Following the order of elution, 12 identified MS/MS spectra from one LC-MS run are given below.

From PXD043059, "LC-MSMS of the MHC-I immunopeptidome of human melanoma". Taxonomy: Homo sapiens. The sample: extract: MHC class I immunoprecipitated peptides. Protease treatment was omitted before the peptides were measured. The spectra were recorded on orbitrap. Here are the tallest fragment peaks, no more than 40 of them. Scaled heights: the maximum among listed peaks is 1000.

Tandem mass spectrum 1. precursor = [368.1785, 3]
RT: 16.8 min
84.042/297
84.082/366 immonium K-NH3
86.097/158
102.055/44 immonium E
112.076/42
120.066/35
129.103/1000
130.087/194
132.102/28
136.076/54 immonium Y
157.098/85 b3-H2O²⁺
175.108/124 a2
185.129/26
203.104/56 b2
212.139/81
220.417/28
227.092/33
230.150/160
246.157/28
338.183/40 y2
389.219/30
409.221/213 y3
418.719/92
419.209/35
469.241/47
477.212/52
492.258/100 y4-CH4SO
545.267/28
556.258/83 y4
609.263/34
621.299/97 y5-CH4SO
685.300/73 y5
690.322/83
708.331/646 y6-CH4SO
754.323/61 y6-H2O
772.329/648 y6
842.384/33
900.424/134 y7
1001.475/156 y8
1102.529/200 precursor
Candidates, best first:
1. TTKSEM[+15.9949]ARY - near certain
Calculated monoisotopic mass: 1101.5125 Da
Bonds covered: 7 of 8

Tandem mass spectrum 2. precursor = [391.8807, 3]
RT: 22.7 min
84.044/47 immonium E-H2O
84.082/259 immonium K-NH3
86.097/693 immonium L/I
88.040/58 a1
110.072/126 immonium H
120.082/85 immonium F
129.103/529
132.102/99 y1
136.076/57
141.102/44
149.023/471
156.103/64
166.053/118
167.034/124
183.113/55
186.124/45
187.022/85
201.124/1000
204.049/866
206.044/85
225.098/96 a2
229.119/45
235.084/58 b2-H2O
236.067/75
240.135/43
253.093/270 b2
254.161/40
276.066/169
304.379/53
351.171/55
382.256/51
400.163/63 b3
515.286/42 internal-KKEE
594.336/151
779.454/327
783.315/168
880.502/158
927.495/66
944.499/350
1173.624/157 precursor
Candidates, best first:
1. DHFKKEEKL - very likely
Calculated monoisotopic mass: 1172.6190 Da
Bonds covered: 3 of 8

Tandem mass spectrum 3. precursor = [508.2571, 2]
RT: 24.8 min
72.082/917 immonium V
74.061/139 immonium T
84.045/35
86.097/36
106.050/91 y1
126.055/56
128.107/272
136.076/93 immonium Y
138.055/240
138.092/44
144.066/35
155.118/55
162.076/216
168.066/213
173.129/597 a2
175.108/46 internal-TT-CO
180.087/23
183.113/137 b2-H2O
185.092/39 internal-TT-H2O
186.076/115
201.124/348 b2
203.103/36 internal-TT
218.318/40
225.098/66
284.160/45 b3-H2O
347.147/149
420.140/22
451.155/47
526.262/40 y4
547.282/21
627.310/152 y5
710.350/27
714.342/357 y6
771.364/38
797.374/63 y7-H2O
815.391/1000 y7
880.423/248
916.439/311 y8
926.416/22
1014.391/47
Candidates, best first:
1. VTTSTRTYS - near certain
Calculated monoisotopic mass: 1014.4982 Da
Bonds covered: 6 of 8

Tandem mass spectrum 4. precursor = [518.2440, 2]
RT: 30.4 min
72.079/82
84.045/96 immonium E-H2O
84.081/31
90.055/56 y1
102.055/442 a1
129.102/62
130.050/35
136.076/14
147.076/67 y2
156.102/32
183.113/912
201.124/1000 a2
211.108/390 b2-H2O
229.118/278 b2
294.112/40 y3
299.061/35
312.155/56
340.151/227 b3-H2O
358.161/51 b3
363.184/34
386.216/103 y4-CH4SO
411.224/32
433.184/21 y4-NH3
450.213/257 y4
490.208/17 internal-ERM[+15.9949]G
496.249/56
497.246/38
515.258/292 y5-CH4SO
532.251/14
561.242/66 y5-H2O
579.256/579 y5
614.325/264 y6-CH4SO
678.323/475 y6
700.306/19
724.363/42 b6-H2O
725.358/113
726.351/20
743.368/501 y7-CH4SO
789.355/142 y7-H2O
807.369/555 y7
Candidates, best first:
1. EVEVERM[+15.9949]GA - near certain
Calculated monoisotopic mass: 1034.4703 Da
Bonds covered: 7 of 8

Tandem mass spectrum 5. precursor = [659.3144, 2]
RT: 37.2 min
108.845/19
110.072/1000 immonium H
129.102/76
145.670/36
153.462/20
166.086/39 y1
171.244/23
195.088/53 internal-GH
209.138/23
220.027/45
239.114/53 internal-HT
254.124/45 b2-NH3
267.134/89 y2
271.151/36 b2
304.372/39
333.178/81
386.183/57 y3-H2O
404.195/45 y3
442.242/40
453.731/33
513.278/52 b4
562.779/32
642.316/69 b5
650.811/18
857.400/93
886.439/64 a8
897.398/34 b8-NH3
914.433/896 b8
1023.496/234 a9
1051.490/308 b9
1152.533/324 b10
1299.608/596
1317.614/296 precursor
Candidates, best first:
1. NRIEENTGHTF - near certain
Calculated monoisotopic mass: 1316.6109 Da
Bonds covered: 6 of 10

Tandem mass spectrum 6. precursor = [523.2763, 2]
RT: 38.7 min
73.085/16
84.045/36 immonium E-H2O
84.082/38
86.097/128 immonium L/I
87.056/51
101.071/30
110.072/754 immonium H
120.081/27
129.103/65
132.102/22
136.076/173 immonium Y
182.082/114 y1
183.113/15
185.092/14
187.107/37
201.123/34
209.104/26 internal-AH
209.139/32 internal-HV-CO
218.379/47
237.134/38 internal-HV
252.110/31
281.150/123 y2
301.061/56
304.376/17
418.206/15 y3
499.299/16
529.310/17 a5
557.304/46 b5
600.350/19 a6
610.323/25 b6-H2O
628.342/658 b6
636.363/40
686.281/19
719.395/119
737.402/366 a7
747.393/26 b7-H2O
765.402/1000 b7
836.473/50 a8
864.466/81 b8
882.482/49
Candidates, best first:
1. ETRGIAHVY - near certain
Calculated monoisotopic mass: 1044.5352 Da
Bonds covered: 4 of 8

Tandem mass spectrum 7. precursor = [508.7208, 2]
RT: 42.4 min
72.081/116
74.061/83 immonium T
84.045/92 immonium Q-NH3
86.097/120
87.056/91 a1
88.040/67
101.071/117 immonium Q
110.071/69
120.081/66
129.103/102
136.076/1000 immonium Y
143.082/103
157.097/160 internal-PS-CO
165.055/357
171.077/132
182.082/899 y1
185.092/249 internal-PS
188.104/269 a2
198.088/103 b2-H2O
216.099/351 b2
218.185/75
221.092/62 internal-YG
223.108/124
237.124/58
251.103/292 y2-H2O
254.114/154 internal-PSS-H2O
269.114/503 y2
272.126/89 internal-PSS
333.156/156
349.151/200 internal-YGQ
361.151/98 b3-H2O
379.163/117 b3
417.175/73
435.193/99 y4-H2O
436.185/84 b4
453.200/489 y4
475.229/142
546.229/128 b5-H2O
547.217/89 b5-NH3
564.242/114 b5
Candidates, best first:
1. NTYGQPSSY - near certain
Calculated monoisotopic mass: 1015.4247 Da
Bonds covered: 6 of 8

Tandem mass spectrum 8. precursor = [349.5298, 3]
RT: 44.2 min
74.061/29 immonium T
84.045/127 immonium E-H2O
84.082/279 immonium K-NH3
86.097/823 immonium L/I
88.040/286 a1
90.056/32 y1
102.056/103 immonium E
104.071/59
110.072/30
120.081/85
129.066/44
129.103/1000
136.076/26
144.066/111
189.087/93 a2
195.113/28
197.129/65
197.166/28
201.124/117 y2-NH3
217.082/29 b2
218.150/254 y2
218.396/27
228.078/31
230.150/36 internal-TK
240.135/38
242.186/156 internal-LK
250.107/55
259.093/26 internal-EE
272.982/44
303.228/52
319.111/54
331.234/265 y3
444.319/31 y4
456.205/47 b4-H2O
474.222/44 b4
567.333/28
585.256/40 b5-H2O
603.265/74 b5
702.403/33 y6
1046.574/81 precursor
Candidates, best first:
1. DTKEEILKA - near certain
Calculated monoisotopic mass: 1045.5655 Da
Bonds covered: 7 of 8

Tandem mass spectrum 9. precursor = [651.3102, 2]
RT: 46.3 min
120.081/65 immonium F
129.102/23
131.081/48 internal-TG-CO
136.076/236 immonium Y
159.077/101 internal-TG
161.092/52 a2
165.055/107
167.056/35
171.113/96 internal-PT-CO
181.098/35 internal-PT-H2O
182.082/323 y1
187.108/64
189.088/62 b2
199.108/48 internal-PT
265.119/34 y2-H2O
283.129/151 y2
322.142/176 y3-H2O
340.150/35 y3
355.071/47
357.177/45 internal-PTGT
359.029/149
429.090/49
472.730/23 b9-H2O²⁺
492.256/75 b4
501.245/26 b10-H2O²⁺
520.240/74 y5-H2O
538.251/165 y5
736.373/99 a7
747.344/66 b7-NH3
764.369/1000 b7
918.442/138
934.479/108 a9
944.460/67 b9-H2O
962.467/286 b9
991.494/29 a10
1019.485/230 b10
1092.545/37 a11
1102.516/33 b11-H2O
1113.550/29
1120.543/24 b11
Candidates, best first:
1. TSFRTGNPTGTY - near certain
Calculated monoisotopic mass: 1300.6048 Da
Bonds covered: 6 of 11

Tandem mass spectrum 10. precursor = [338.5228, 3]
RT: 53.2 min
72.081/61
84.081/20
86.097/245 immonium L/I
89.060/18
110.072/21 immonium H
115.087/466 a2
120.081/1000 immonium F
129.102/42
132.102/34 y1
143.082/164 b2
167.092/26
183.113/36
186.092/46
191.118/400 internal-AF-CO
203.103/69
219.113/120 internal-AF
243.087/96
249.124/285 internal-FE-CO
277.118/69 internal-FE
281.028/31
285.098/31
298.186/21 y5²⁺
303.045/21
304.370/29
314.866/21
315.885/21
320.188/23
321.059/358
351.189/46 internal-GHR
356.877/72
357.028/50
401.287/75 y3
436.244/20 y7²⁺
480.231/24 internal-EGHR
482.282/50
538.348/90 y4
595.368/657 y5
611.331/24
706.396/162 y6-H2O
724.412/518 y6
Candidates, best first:
1. AAFEGHRLI - near certain
Calculated monoisotopic mass: 1012.5454 Da
Bonds covered: 6 of 8

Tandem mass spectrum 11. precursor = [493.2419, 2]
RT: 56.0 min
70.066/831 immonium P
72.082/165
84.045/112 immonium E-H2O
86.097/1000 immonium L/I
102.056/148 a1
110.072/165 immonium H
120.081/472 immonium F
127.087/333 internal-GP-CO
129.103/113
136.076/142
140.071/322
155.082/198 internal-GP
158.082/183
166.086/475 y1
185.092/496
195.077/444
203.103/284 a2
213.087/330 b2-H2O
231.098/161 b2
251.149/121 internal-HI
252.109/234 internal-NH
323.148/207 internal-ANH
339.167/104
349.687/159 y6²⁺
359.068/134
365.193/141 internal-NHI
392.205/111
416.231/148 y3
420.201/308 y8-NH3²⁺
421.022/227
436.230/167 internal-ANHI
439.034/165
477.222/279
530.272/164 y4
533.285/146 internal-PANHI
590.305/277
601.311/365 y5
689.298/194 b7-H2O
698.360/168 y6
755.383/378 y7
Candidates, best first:
1. ETGPANHIF - near certain
Calculated monoisotopic mass: 984.4665 Da
Bonds covered: 6 of 8

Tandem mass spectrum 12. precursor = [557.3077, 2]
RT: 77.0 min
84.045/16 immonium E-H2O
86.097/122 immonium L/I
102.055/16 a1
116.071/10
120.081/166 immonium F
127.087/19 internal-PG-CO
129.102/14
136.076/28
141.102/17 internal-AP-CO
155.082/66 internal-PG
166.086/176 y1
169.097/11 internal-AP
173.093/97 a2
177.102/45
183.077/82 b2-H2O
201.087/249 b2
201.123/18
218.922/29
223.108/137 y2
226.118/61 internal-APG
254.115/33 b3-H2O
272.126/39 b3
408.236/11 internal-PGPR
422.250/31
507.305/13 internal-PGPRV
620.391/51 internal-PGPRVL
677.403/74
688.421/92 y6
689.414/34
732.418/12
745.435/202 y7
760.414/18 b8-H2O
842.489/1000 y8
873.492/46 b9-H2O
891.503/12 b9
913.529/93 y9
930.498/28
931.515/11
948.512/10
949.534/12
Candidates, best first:
1. EAAPGPRVLGF - near certain
Calculated monoisotopic mass: 1112.5978 Da
Bonds covered: 6 of 10